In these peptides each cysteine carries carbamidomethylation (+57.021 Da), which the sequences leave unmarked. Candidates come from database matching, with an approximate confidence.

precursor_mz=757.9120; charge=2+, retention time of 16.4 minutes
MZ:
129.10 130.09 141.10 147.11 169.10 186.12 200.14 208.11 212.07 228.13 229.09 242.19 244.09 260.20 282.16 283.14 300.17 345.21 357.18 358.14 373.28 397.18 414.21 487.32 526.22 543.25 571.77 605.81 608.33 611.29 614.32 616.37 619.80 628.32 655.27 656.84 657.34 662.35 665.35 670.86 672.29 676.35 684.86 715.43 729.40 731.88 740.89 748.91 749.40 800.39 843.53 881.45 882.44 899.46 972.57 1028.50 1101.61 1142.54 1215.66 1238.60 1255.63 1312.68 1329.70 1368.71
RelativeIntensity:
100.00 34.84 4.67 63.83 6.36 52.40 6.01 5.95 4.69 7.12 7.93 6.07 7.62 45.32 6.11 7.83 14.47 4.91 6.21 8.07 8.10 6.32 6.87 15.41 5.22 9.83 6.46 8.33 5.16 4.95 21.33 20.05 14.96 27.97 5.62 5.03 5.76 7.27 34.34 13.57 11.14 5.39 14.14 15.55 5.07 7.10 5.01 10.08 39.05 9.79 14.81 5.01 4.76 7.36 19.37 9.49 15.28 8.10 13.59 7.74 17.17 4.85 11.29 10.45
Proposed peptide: GKNNEEKVENLIK, confident, 99%
Chemical formula: C64H111N19O23 | Calculated monoisotopic mass: 1513.8100 Da | Error: -0.4 ppm | Cleavages seen: 12 of 12 | Source protein: Aldehyde-alcohol dehydrogenase (Cthe_0423, A3DCI2) | Organism: Acetivibrio thermocellus | Precursor neutral mass: 1513.809 Da
Peaks accounted for: y1 (147.11), y2 (260.20), y3 (373.28), y4 (487.32), y5 (616.37), y6 (715.43), y7 (843.53), y8 (972.57), y9 (1101.61), y10 (1215.66), y10^2 (608.33), y11 (1329.70), y11^2 (665.35), y12^2 (729.40), b2 (186.12), b3 (300.17), b4 (414.21), b5 (543.25), b6 (672.29), b7 (800.39), b8 (899.46), b9 (1028.50), b10 (1142.54), b10^2 (571.77), b11 (1255.63), b11^2 (628.32), b12 (1368.71), b12^2 (684.86), y1-18 (129.10), y1-17 (130.09), y2-18 (242.19), y11-17 (1312.68), y11-17^2 (656.84), b2-17 (169.10), b3-18 (282.16), b3-17 (283.14), b4-17 (397.18), b5-17 (526.22), b6-17 (655.27), b8-18 (881.45), b8-17 (882.44), b11-17 (1238.60), b11-17^2 (619.80), b12-17^2 (676.35), prec-18^2 (748.91), prec-17^2 (749.40), internal-NL-28 (200.14), internal-NL (228.13), internal-NN (229.09), internal-NE (244.09), internal-ENL (357.18), internal-NNE (358.14), y11-17^2 13C (657.34)

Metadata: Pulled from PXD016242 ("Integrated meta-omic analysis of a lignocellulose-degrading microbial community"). Sample conditions: organism: SEM1b microbial consortium (Ruminiclostridium thermocellum, Coprothermobacter proteolyticus, Methanothermobacter thermautotrophicus and others); material: cells from culture; medium: spruce cellulose medium; time: 23 h. enzyme=trypsin. Precursors were fragmented using HCD; instrument: Q Exactive.